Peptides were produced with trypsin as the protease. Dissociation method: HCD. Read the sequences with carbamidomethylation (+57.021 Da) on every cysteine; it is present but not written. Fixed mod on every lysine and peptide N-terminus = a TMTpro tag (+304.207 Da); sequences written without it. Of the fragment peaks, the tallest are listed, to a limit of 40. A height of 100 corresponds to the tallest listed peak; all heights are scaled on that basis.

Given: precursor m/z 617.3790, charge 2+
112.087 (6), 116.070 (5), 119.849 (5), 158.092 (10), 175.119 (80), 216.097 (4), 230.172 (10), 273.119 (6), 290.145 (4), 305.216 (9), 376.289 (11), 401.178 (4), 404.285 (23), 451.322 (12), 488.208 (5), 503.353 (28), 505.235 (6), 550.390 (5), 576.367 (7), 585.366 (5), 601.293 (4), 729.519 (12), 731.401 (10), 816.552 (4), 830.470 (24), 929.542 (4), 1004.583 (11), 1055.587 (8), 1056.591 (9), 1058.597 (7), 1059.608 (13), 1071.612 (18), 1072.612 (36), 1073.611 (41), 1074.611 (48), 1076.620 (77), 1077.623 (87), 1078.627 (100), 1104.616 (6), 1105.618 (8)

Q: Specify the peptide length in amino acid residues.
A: 8 residues.

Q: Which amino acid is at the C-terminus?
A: Arginine, i.e. R.

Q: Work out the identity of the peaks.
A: y1 175.12 | y2 290.15 | y4 505.24 | y6 731.40 | y7 830.47 | b1 404.29 | b2 503.35 | b4 729.52 | b5 816.55 | y1-NH3 158.09 | y2-NH3 273.12 | y3-NH3 401.18 | y4-NH3 488.21 | y5-NH3 601.29 | a1 376.29 | R-NH3 immonium 112.09 | whole tag 305.22

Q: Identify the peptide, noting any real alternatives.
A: VVILSQDR
Assignment confidence: confident

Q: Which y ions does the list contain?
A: y1, y2, y4, y6 and y7.

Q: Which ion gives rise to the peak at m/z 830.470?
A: m/z 830.470, ion y7, the last 7 residues (VILSQDR), charge 1+.

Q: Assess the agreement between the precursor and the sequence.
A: The m/z calculates to 617.3779, so the error is +1.7 ppm.

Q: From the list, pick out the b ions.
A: b1, b2, b4 and b5.